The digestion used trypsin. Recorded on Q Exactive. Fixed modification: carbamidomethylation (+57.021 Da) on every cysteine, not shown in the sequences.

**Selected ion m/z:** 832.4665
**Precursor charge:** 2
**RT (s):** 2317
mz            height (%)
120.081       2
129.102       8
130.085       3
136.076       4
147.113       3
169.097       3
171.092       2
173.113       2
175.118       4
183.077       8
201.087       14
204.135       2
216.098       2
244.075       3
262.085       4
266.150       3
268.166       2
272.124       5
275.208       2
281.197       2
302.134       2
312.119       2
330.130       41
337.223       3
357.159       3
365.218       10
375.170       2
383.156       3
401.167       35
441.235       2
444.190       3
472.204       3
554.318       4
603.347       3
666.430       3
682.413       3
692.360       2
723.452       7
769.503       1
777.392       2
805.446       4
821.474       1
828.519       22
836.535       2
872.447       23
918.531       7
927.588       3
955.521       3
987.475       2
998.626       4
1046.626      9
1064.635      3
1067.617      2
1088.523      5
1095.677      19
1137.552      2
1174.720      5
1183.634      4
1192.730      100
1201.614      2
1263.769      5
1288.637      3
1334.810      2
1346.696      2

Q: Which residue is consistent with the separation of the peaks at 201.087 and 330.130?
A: Between the peaks lies a gap of 129.043, matching glutamate (E), for which the residue mass is 129.043.

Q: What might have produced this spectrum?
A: (+42.01)-SAEAAPPAVPETLLKK [confident]

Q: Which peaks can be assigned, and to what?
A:
- y1-H2O, 129.10
- y1-NH3, 130.09
- y1, 147.11
- internal AP, 169.10
- b2-H2O, 183.08
- b2, 201.09
- internal APP, 266.15
- internal PAV, 268.17
- internal AEA, 272.12
- y2, 275.21
- a3, 302.13
- b3-H2O, 312.12
- b3, 330.13
- internal PPAV, 365.22
- b4-H2O, 383.16
- b4, 401.17
- internal PETL, 441.24
- b5, 472.20
- internal PETLL, 554.32
- internal PETLLK, 682.41
- y7, 828.52
- y8, 927.59
- y9, 998.63
- y10, 1095.68
- y11-H2O, 1174.72
- y11, 1192.73
- y12, 1263.77
- y13, 1334.81